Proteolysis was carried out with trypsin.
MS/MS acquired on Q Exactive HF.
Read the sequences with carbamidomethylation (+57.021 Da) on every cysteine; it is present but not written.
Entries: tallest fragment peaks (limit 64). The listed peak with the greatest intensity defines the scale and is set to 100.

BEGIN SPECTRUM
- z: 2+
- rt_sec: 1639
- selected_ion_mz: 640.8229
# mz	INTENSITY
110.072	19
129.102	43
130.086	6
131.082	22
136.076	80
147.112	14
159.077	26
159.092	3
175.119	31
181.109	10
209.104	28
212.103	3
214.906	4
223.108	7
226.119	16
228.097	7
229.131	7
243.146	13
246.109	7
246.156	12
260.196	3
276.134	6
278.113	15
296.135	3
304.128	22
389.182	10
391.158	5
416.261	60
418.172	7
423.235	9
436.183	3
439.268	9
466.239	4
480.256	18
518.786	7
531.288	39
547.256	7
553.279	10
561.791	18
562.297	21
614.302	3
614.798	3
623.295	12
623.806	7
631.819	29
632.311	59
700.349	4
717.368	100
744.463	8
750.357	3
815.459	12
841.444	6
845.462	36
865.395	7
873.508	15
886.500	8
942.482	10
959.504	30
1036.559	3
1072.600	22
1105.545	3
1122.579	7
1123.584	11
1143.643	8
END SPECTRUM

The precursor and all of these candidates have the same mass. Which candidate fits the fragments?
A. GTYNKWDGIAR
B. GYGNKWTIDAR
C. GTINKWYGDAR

Best fit: A

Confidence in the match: 0.99
Fragment matches: a2 = 131.082, immonium Y = 136.076, b2 = 159.077, immonium W = 159.092, y1 = 175.119, y2-NH3 = 229.131, NK internal = 243.146, y2 = 246.156, YN internal = 278.113, b3-H2O = 304.128, y4 = 416.261, b4-H2O = 418.172, y7^2 = 423.235, b4 = 436.183, y8^2 = 480.256, y5 = 531.288, b5-NH3 = 547.256, y9-NH3^2 = 553.279, y9^2 = 561.791, y9^2 M+1 = 562.297, precursor-H2O^2 = 631.819, precursor-NH3^2 = 632.311, y6 = 717.368, b6 = 750.357, y7 = 845.462, y8-NH3 = 942.482, y8 = 959.504, y9-NH3 = 1105.545, y9 = 1122.579